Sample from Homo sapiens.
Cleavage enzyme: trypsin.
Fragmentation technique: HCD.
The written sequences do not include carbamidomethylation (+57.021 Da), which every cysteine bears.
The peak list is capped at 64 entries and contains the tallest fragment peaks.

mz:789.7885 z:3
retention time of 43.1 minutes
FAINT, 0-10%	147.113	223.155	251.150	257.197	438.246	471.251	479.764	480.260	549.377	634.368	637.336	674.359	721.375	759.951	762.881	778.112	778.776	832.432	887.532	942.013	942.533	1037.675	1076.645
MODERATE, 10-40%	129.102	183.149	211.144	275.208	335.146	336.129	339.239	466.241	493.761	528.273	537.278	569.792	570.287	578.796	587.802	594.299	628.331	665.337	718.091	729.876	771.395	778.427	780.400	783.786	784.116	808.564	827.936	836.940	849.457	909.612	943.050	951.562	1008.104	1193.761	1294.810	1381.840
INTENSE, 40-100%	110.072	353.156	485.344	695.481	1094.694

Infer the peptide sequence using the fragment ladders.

The neutral mass of the precursor (m/z 789.7885, 3+) is 2366.344 Da.

y ladder (C-terminus first), start = water + proton (19.018):
y1 147.113: +128.095 = K
y2 275.208: +128.095 = K
y4 485.344: +210.136 = a gap that fits L/I + P (order open)
y6 695.481: +210.137 = a gap that fits L/I + P (order open)
y7 808.564: +113.083 = L/I
y8 909.612: +101.048 = T
y9 1037.675: +128.063 = Q
y10 1094.694: +57.019 = G
y11 1193.761: +99.067 = V
y12 1294.810: +101.049 = T
y13 1381.840: +87.030 = S
Subtract the last y ion from the whole peptide (MH+): 985.51 = an unassigned stretch

b ladder as read from the N-terminus, with a proton (1.007) as the base:
b ion 353.156: +352.149 = an unassigned stretch
b ion 466.241: +113.085 = L/I
b ion 594.299: +128.058 = Q
b ion 665.337: +71.038 = A
b ion 778.427: +113.090 = L/I
b ion 849.457: +71.030 = A

Joining the ladders at b 849.457 and y 1381.840: 137.06 = H

What the steps support is [352.149 Da]LQALAHSTVGQTL[210.137 Da][210.136 Da]KK; they leave the rest open. Read L as L or I.

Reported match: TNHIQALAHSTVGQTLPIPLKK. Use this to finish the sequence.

The gap of 352.149 is TNH, calculated 352.150.
The gap of 210.137 is PI, calculated 210.137.
The gap of 210.136 is PL, calculated 210.137.
Calculated mass 2366.343 Da; observed 2366.344 Da.

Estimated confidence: 99%
Peaks accounted for: 110.072 Imm-H, 129.102 y1-H2O+, 147.113 y1+, 183.149 internal LP-CO, 211.144 internal LP, 223.155 internal HI-CO, 251.150 internal HI, 257.197 y2-H2O+, 275.208 y2+, 335.146 b3-H2O+, 336.129 b3-NH3+, 339.239 internal PLK, 353.156 b3+, 438.246 a4+, 466.241 b4+, 485.344 y4+, 493.761 b9++, 528.273 b10-H2O++, 537.278 b10++, 549.377 internal PIPLK, 578.796 b11-H2O++, 587.802 b11++, 594.299 b5+, 628.331 b12-H2O++, 637.336 b12++, 665.337 b6+, 695.481 y6+, 718.091 y20+++, 729.876 b14++, 759.951 y14++, 771.395 b15-H2O++, 778.427 b7+, 780.400 b15++, 783.786 precursor-H2O+++, 784.116 precursor-NH3+++, 808.564 y7+, 827.936 b16-H2O++, 832.432 b8-NH3+, 836.940 b16++, 849.457 b8+, 887.532 y17++, 909.612 y8+, 942.013 b18++, 943.050 y18-NH3++, 951.562 y18++, 1008.104 y19++, 1037.675 y9+, 1094.694 y10+, 1193.761 y11+, 1294.810 y12+, 1381.840 y13+